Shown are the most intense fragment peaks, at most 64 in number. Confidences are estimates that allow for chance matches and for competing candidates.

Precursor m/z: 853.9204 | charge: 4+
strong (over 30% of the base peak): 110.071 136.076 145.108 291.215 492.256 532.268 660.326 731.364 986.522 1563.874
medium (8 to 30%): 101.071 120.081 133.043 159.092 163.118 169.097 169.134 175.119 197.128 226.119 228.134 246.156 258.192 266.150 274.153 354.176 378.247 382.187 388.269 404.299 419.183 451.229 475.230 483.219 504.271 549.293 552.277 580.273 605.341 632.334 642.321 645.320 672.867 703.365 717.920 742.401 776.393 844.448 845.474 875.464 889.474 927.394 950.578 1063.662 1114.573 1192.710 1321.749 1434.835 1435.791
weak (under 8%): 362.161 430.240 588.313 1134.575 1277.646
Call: (+144.10)-GC(+57.02)GLQALPPAGQEPVVQEC(+57.02)YQPFHLPGYR
P(correct): 0.99
Lower-ranked matches: nothing close
PTMs: an iTRAQ 4-plex tag on the N-terminus, carbamidomethylation on C2 and carbamidomethylation on C19
Formula: C150[13C]3H230N41[15N]O43S2
Calculated monoisotopic mass: 3411.6614 Da
Mass error: -2.6 ppm
Intensity explained: 66%
Bonds covered: 14 of 28
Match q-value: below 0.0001
From protein: Tektin-5 (Tekt5, G5E8A8)
Protein positions: 18-46
Taxon: Mus musculus
Neutral mass: 3411.652 Da
Fragment annotation:
101.071 → imm(Q)
110.071 → imm(H)
120.081 → imm(F)
133.043 → imm(C(cam))
136.076 → imm(Y)
145.108 → cleaved tag
169.097 → internal PA
169.134 → internal PV-CO
175.119 → y1
197.128 → internal PV
226.119 → internal QP
228.134 → internal VQ
266.150 → internal PPA
354.176 → internal PAGQ
362.161 → b2
382.187 → internal PFH
419.183 → b3
451.229 → internal PPAGQ
475.230 → y4-NH3
483.219 → internal PAGQE
492.256 → y4
504.271 → a4
532.268 → b4
580.273 → internal PPAGQE
588.313 → y5-NH3
605.341 → y5
632.334 → a5
642.321 → b5-H2O
660.326 → b5
703.365 → a6
731.364 → b6
742.401 → y6
844.448 → b7
889.474 → y7
986.522 → y8
1114.573 → y9
1277.646 → y10

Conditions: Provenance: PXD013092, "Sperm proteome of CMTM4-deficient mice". The sample material stems from Mus musculus. Digestion was done with trypsin. Spectrometer: Q Exactive.